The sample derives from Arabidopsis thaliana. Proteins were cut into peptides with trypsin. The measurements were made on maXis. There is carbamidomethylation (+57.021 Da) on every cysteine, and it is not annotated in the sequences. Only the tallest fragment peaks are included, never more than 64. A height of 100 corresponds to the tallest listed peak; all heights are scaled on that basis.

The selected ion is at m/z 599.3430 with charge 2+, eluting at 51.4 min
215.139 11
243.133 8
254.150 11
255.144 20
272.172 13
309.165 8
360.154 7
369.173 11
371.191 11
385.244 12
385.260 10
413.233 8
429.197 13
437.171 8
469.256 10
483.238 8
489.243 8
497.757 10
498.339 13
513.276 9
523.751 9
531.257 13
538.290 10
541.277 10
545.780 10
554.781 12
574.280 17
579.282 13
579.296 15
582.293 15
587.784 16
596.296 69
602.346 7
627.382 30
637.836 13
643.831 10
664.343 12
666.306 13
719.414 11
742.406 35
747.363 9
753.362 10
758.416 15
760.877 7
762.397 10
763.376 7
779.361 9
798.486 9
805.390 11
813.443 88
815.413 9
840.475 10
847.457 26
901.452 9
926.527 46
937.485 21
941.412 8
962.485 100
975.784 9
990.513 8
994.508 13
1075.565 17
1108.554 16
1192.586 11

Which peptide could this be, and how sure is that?
1) ASLLADELLPR (99%)

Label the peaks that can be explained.
254.150 -> b3-H2O, 255.144 -> y2-NH3, 272.172 -> y2, 385.244 -> b4, 385.260 -> y3, 429.197 -> int. LADE, 498.339 -> y4, 627.382 -> y5, 742.406 -> y6, 813.443 -> b8, 926.527 -> b9

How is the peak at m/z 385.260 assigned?
m/z 385.260 is y3: the last 3 residues (LPR), charge 1+.